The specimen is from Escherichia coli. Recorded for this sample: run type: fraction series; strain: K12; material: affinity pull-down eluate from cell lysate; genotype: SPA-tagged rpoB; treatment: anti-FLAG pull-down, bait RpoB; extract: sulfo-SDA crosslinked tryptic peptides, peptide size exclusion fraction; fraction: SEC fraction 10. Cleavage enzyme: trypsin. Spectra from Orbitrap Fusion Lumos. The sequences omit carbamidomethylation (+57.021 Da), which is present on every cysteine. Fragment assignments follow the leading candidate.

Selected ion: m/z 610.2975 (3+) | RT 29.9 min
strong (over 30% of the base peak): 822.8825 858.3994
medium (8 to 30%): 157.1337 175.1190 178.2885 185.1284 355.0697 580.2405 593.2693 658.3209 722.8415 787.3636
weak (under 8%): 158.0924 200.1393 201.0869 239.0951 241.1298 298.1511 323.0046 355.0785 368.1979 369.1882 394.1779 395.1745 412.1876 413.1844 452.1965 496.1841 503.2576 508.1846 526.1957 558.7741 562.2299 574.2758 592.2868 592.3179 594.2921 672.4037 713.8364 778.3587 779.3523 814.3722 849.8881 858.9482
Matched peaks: y(1)+ 175.1190, y(4)+ 503.2576, y(9)++ 558.7741, y(10)++ 594.2921, y(11)++ 658.3209, y(12)++ 722.8415, y(13)++ 787.3636, y(14)++ 822.8825, y(15)++ 858.3994, b(2)+ 185.1284, y(1)-NH3+ 158.0924, y(7)-H2O+ 814.3722, y(12)-H2O++ 713.8364, y(13)-H2O++ 778.3587, y(15)-NH3++ 849.8881, a(2)+ 157.1337, AE internal 201.0869
Best hit: LAAEEQAQREAEEQAR [99%]
Calculated mass: 1827.8711 Da
Share of listed intensity explained: 68%
Bonds covered: 9 of 15
From protein: Translation initiation factor IF-2 (infB, P0A706)
Stretches of unproven order: Q8-E12, E13-A15